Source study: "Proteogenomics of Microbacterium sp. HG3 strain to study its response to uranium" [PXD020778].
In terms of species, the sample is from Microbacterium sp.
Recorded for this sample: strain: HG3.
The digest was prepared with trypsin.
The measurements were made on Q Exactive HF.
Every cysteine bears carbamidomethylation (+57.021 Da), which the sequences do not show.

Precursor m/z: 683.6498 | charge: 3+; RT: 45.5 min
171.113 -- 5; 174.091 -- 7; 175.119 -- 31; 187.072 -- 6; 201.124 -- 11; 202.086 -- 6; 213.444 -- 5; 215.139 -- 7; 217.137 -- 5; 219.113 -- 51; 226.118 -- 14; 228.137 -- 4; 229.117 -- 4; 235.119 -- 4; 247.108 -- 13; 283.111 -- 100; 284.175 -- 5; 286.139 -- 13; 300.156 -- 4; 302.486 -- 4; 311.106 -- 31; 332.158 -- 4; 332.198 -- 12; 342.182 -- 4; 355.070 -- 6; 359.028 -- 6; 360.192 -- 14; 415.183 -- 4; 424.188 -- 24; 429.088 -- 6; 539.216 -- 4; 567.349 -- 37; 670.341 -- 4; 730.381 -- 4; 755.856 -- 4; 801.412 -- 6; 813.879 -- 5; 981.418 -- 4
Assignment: M(ox)YIDLGEVAEDDDHRVR
Match confidence: 90%
Formula: C85H133N25O32S; Theoretical neutral mass: 2047.9269 Da; Error: +0.3 ppm; Share of listed intensity explained: 65%; Cleavages seen: 5 of 16; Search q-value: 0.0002; Observed mass: 2047.928 Da; Stretches of unproven order: M1-Y2, L5-D13, H14-V16
Peaks accounted for:
a2 283.111
y4 567.349
y1 175.119
b2 311.106
b3 424.188
b3-CH4SO 360.192
internal-DLG 286.139
b2-CH4SO 247.108
internal-ID-CO 201.124
internal-GE 187.072
y4²⁺ 284.175
internal-LG 171.113
b4 539.216
y13²⁺ 755.856
internal-LGE 300.156
internal-ID 229.117
internal-DLGE 415.183